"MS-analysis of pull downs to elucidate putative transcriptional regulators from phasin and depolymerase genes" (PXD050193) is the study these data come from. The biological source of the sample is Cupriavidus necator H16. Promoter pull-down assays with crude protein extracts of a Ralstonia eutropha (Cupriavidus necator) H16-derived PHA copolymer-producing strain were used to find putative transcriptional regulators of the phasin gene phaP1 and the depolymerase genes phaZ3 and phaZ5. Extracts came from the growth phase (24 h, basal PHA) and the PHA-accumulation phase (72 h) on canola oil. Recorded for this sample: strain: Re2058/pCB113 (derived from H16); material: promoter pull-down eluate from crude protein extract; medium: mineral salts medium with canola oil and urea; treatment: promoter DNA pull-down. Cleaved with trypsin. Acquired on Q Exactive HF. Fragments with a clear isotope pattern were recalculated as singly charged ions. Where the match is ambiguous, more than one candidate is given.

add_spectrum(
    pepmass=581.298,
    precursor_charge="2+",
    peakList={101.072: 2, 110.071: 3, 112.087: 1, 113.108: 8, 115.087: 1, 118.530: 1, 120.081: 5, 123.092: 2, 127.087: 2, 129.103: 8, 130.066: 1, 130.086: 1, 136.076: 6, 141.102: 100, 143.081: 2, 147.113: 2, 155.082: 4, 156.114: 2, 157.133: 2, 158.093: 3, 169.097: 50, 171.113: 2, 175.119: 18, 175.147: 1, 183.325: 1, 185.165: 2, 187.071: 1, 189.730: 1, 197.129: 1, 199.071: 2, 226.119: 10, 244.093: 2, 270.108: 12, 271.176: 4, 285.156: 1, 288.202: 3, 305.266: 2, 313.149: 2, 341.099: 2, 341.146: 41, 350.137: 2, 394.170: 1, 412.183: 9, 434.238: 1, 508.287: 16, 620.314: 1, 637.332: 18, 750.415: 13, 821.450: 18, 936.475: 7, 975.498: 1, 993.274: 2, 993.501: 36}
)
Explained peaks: y1 at 175.119, y2 at 288.202, y4 at 508.287, y5 at 637.332, y6 at 750.415, y7 at 821.450, y8 at 936.475, y9 at 993.501, b2 at 169.097, b3 at 226.119, b4 at 341.146, b5 at 412.183, y1-NH3 at 158.093, y2-NH3 at 271.176, y3-NH3 at 434.238, y9-H2O at 975.498, b5-H2O at 394.170, a2 at 141.102, a4 at 313.149, int DA at 187.071, int AGD at 244.093, int EGY at 350.137, imm(R-NH3) at 112.087, imm(Y) at 136.076
Best match: (+26)-AAGDAIEGYIR (fairly confident)
PTMs: an acetaldehyde adduct on the N-terminus
Calculated monoisotopic mass: 1160.5826 Da
Explained intensity: 83%
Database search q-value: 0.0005
Protein match: Potassium binding protein Kbp (lysM, Q0KCT9)
Protein positions: 42-52
Taxon: Cupriavidus necator
Measured neutral mass: 1160.581 Da